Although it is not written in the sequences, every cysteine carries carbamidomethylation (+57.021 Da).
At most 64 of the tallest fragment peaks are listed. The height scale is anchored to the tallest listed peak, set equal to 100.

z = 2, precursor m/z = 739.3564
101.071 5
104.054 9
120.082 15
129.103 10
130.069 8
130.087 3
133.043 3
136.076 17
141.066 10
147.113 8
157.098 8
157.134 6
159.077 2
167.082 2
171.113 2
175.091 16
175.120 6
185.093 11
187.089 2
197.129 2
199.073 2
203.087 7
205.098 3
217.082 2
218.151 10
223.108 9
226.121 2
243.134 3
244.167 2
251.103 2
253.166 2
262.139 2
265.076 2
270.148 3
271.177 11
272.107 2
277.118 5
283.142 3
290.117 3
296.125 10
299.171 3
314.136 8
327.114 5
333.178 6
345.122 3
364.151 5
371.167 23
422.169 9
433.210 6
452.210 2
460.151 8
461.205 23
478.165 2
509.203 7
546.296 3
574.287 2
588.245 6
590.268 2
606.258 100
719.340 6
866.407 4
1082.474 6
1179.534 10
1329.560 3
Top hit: GGAIPSEFIPSCDK
Confidence in the match: near certain, 99%
Monoisotopic mass: 1476.6919 Da
Precursor error: +4.3 ppm
Share of listed intensity explained: 56%
Backbone bonds with an ion: 9 of 13
Source protein: Elongation factor G (fusA, A0AA87NRK8)
Protein positions: 526-539
Neutral mass: 1476.698 Da
Labelled peaks:
101.071 5 ?
104.054 9 ?
120.082 15 Imm-F
129.103 10 y1-H2O
130.069 8 ?
130.087 3 y1-NH3
133.043 3 Imm-C(cam)
136.076 17 ?
141.066 10 ?
147.113 8 y1
157.098 8 ?
157.134 6 ?
159.077 2 ?
167.082 2 ?
171.113 2 ?
175.091 16 ?
175.120 6 ?
185.093 11 ?
187.089 2 ?
197.129 2 ?
199.073 2 ?
203.087 7 ?
205.098 3 ?
217.082 2 ?
218.151 10 ?
223.108 9 ?
226.121 2 ?
243.134 3 ?
244.167 2 ?
251.103 2 ?
253.166 2 ?
262.139 2 y2
265.076 2 ?
270.148 3 ?
271.177 11 a4
272.107 2 ?
277.118 5 ?
283.142 3 ?
290.117 3 ?
296.125 10 int PSE-H2O
299.171 3 b4
314.136 8 int PSE
327.114 5 int PSC-H2O
333.178 6 ?
345.122 3 int PSC
364.151 5 int SEF
371.167 23 ?
422.169 9 y3
433.210 6 ?
452.210 2 ?
460.151 8 int PSCD
461.205 23 int PSEF
478.165 2 ?
509.203 7 y4
546.296 3 ?
574.287 2 int PSEFI
588.245 6 y5-H2O
590.268 2 y10 2+
606.258 100 y5
719.340 6 y6
866.407 4 y7
1082.474 6 y9
1179.534 10 y10
1329.560 3 ?

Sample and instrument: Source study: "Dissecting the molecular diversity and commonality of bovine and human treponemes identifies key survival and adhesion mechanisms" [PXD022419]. Sample conditions: organism: Treponema sp. T19; material: cell pellet. Protease for the digest: trypsin. Acquisition instrument: Q Exactive.